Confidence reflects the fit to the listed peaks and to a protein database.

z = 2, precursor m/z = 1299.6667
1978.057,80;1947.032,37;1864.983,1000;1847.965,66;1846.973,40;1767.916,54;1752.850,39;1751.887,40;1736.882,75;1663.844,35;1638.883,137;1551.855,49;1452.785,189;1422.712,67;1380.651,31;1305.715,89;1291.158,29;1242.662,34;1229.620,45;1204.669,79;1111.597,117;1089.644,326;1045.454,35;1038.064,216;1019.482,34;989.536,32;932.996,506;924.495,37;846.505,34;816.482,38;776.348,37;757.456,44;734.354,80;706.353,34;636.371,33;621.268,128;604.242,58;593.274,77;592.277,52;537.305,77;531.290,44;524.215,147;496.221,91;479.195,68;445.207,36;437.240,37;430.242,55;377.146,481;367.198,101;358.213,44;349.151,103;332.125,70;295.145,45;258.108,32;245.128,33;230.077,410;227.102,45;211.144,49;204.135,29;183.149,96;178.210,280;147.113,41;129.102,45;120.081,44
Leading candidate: NN[+0.9840]FFPIPESVFTDSRPLVGIYGK
Confidence in the match: likely
Not ruled out: N[+0.9840]NFFPIPESVFTDSRPLVGIYGK (long shot)
The doubt is over which residue is modified.
Peak assignments, assuming the first: imm(F) (120.081), y1-18 (129.102), y1 (147.113), int PI-28 (183.149), y2 (204.135), int PI (211.144), int PE (227.102), b2 (230.077), int FP (245.128), int FF (295.145), a3 (349.151), int FPI (358.213), y3 (367.198), b3 (377.146), int PIPE (437.240), a4 (496.221), b4 (524.215), y5 (537.305), a5 (593.274), b5-17 (604.242), b5 (621.268), y6 (636.371), a6 (706.353), b6 (734.354), y8 (846.505), y17(2+) (932.996), y18(2+) (989.536), y19(2+) (1038.064), y10 (1089.644), y20(2+) (1111.597), y11 (1204.669), p-17(2+) (1291.158), y12 (1305.715), y13 (1452.785), y14 (1551.855), y15 (1638.883), y16 (1767.916), y17-18 (1846.973), y17-17 (1847.965), y17 (1864.983), y18 (1978.057)

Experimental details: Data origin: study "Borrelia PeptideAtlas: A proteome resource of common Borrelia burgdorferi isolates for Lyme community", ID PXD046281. Organism: Borreliella burgdorferi. Sample conditions: run type: fraction series; strain: B31-5A4; extract: total proteome, high pH reversed-phase fractionation; fraction: fraction 12.